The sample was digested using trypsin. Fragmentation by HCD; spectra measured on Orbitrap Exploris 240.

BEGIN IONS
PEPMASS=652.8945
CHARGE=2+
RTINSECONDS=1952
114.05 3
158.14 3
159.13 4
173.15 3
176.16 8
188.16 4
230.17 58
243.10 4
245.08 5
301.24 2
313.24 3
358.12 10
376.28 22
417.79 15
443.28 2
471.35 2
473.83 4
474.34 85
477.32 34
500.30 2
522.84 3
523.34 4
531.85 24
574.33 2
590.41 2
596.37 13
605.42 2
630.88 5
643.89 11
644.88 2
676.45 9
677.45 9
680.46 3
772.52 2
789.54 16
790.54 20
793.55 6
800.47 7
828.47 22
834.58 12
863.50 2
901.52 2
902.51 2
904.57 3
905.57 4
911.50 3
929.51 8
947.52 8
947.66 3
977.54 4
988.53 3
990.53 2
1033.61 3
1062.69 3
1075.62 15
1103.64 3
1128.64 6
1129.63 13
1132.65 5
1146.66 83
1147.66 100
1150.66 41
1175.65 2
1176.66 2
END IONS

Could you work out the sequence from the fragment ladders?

Precursor neutral mass is 1303.774 Da (m/z 652.8945, charge state 2+).

Take water plus a proton (19.018) as the start and read the y series from the C-terminus:
y1 376.28: +357.26 = K(+229.16)
y2 477.32: +101.04 = T
y3 834.58: +357.26 = K(+229.16)
y4 947.66: +113.08 = L/I
y5 1062.69: +115.03 = D
From the final y ion to the whole peptide (MH+): 242.09 = possibly N + Q

b-ion series, N-terminus onward, starting at 1.007 (a proton):
b1 114.05: +113.04 = A with the terminal +42.01
b2 243.10: +129.05 = E
b3 358.12: +115.02 = D
b5 828.47: +470.35 = possibly K(+229.16) + L/I
b6 929.51: +101.04 = T
MH+ minus water minus the last b ion: 357.26 = K(+229.16)

With a calculated mass of 1303.775 Da, [Acetyl]-AEDIK[TMT6plex]TK[TMT6plex] is the matched peptide. Caveat: nothing in these steps tells L from I.

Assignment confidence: secure, 99%
Matched peaks:
114.05,b1
230.17,intact tag
243.10,b2
358.12,b3
376.28,y1
474.34,y4++
477.32,y2
522.84,y5-H2O++
523.34,y5-NH3++
531.85,y5++
596.37,y6++
643.89,precursor-H2O++
800.47,a5
828.47,b5
834.58,y3
901.52,a6
911.50,b6-H2O
929.51,b6
947.66,y4
1062.69,y5